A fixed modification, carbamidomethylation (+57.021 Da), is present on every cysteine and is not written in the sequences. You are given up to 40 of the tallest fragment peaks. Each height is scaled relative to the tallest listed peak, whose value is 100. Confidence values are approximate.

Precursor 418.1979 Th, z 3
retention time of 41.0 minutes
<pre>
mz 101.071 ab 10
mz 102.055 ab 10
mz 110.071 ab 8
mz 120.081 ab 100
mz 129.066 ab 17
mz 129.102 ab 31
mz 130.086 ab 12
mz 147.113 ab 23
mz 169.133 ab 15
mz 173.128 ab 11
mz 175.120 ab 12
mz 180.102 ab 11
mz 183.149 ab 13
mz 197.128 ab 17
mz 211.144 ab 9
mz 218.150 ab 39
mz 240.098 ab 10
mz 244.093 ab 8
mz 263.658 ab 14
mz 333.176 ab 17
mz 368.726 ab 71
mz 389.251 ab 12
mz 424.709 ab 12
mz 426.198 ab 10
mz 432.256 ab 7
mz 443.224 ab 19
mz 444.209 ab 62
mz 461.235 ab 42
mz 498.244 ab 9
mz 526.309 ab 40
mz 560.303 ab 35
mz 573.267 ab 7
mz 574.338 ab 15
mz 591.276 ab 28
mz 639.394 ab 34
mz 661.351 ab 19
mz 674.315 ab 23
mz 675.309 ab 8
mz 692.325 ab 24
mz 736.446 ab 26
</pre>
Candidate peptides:
1. EQFSDDVEKR (probable)
Chemical formula: C52H81N15O21 | Calculated mass: 1251.5731 Da | Matched intensity: 19% | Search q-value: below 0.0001 | Order not shown by the fragments: E1-Q2, S4-V7, E8-K9
Annotation:
immonium Q	101.071
a1	102.055
immonium F	120.081
y1	175.120
b2-H2O	240.098
y7^2+	424.709
y3	432.256
y8^2+	498.244
Probable co-eluting peptide: KGEEFTVQDAK, charge 3, m/z 417.88; its peaks: y1 147.113, y2 218.150, y3 333.176, b4 444.209, y4 461.235, y5 560.303, b5 591.276, y6 661.351, b6 692.325

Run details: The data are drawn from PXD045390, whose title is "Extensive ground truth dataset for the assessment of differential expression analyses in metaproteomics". The peptides come from proteins digested with trypsin. Fragmentation: HCD; instrument: Orbitrap Exploris 480.